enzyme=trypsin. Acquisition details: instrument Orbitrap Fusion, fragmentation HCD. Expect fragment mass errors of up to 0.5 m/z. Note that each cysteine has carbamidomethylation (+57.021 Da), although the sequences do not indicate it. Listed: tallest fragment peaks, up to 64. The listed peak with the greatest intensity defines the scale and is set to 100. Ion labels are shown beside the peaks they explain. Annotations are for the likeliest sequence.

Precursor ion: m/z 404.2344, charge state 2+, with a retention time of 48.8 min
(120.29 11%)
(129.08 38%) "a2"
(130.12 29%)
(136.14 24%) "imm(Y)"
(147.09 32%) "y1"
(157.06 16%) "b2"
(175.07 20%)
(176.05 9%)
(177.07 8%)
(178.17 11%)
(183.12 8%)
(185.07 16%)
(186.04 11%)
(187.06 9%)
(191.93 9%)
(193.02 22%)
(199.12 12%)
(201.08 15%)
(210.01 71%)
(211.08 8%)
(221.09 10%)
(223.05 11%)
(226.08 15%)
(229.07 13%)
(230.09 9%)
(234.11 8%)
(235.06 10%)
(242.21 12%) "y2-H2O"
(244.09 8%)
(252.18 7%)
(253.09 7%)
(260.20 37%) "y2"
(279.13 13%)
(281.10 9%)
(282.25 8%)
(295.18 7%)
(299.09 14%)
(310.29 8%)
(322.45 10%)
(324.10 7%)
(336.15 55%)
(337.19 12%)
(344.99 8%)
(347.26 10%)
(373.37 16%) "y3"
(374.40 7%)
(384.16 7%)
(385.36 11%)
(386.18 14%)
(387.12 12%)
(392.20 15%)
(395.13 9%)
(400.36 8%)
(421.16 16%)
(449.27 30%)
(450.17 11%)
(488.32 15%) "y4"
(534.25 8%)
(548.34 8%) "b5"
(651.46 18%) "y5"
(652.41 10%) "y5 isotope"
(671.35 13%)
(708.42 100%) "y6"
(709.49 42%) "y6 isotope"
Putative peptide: VGYDILK
Chance of being right: 0.99
Mods: none
Chemical formula: C38H62N8O11
Mass error: +0.5 ppm
Measured neutral mass: 806.454 Da
Stretches of unproven order: none